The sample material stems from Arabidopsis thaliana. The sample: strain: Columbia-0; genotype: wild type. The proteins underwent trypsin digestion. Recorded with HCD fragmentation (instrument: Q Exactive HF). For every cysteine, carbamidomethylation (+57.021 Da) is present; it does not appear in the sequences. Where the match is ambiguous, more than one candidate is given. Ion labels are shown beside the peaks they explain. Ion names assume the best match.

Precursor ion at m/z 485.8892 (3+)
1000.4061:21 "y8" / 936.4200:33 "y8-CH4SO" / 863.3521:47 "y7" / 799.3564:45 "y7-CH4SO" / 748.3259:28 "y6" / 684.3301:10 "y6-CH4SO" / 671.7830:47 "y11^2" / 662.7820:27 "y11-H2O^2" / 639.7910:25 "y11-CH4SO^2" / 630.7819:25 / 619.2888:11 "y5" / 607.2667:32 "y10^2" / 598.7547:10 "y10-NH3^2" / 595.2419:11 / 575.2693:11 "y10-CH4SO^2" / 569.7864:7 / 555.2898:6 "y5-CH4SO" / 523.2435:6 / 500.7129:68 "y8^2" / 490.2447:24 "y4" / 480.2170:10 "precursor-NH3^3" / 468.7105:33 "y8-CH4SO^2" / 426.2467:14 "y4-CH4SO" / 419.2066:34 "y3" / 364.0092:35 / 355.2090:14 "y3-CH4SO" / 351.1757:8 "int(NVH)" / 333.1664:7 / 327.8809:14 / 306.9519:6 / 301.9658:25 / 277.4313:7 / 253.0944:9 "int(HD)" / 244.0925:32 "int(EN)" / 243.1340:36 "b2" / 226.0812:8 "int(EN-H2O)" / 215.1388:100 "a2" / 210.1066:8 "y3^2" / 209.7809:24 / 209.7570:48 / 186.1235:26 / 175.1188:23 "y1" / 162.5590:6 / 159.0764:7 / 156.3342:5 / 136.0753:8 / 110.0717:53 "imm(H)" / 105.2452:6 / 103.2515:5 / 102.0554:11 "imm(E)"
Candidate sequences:
1. IENVHDEEAPM[Oxidation]R | 99%
Chemical formula: C59H94N18O23S | Calculated monoisotopic mass: 1454.6460 Da | Share of listed intensity explained: 75% | Cleavages seen: 9 of 11 | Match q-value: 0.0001 | Observed mass: 1454.646 Da